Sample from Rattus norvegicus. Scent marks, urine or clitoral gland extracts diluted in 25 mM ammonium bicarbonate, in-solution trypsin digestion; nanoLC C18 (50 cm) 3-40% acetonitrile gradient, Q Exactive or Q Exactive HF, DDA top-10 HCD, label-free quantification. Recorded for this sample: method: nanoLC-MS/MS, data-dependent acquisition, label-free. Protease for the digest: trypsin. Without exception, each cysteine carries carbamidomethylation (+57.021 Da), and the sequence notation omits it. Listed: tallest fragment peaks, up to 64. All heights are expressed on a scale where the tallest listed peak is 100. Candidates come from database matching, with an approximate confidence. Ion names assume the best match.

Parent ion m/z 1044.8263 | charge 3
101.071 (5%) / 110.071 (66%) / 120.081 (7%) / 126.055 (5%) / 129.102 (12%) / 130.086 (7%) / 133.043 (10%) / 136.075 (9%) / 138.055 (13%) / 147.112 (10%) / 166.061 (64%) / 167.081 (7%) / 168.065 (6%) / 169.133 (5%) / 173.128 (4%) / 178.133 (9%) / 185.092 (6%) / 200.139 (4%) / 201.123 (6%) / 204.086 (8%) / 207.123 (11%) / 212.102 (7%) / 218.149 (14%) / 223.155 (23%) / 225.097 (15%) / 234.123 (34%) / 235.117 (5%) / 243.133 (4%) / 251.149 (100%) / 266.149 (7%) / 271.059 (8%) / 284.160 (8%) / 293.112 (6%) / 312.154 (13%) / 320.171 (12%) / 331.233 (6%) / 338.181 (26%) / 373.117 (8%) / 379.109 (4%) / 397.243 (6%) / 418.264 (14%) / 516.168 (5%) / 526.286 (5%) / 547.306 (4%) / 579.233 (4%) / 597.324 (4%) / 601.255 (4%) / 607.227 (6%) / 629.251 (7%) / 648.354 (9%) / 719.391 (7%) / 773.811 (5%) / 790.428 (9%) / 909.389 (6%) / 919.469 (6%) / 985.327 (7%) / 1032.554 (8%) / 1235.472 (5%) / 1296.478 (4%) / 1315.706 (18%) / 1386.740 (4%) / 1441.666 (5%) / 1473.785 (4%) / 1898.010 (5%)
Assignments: 147.112 is y1 +K | 218.149 is y2 +A | 331.233 is y3 +L | 418.264 is y4 +S | 547.306 is y5 +E | 648.354 is y6 +T | 719.391 is y7 +A | 790.428 is y8 +A | 919.469 is y9 +E | 1032.554 is y10 +L | 1315.706 is y13 +PSV | 1386.740 is y14 +A | 1473.785 is y15 +S | 1898.010 is y19 | 1441.666 is y27(2+) | 251.149 is b2 +IH | 338.181 is b3 +S | 235.117 is b4(2+) +M | 629.251 is b5 +C | 1235.472 is b10 | 773.811 is b13(2+) +PVD | 909.389 is b16(2+) +LSA | 129.102 is y1-H2O | 130.086 is y1-NH3 | 200.139 is y2-H2O | 201.123 is y2-NH3 | 320.171 is b3-H2O | 223.155 is a2 | 601.255 is a5 | 167.081 is int(PS-H2O) | 185.092 is int(PS) | 225.097 is int(HS) | 243.133 is int(LE) | 266.149 is int(PSV-H2O) | 284.160 is int(PSV) | 312.154 is int(PVD) | 373.117 is int(CPD) | 379.109 is int(SMC) | 397.243 is int(PSVL) | 516.168 is int(HSMC) | 526.286 is int(PSVLE) | 597.324 is int(PSVLEA) | 607.227 is int(PDCPH) | 110.071 is immonium H | 133.043 is immonium C(cam)
Interpretation: IHSMCPDCPHPVDLSAPSVLEAATESLAK (confident, 99%)
Modified residues: only the fixed ones
Elemental formula: C133H214N36O45S3
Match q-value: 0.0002
From protein: Fetuin-B (Fetub, Q9QX79)
Observed mass: 3131.457 Da
Order not fixed by the main ion series: I1-H2, P6-H10, P11-D13, P17-V19